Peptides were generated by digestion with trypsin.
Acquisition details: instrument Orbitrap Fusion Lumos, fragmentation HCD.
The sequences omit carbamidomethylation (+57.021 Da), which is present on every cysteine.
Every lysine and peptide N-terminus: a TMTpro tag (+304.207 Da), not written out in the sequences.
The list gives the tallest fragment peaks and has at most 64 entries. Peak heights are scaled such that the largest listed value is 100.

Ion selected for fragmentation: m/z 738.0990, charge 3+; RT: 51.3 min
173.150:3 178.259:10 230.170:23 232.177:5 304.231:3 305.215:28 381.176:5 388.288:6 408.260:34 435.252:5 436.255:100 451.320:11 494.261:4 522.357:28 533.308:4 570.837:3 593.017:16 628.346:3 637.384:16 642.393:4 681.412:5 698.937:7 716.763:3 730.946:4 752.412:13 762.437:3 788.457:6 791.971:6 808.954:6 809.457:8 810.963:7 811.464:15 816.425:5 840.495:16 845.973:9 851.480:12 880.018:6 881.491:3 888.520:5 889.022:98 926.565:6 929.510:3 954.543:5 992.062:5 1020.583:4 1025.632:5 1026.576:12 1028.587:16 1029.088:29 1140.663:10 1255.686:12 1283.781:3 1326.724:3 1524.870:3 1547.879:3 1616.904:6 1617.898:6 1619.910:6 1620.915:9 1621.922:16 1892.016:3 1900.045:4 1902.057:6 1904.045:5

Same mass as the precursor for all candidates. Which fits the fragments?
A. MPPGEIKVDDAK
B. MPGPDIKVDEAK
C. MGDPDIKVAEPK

A

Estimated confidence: high
Annotation:
| m/z | ion |
|---|---|
| 451.320 | y1 +K |
| 522.357 | y2 +A |
| 637.384 | y3 +D |
| 752.412 | y4 +D |
| 851.480 | y5 +V |
| 1283.781 | y6 +K |
| 642.393 | y6^2 |
| 698.937 | y7^2 +I |
| 791.971 | y9^2 +GE |
| 840.495 | y10^2 +P |
| 889.022 | y11^2 +P |
| 593.017 | y11^3 |
| 436.255 | b1 +M |
| 533.308 | b2 +P |
| 816.425 | b5 +PGE |
| 929.510 | b6 +I |
| 681.412 | b7^2 +K |
| 730.946 | b8^2 +V |
| 788.457 | b9^2 +D |
| 845.973 | b10^2 +D |
| 881.491 | b11^2 +A |
| 880.018 | y11-18^2 |
| 408.260 | a1 |
| 381.176 | int(PPGE) |
| 494.261 | int(PPGEI) |
| 762.437 | int(KVDD) |
| 926.565 | int(PPGEIK) |
| 305.215 | intact tag |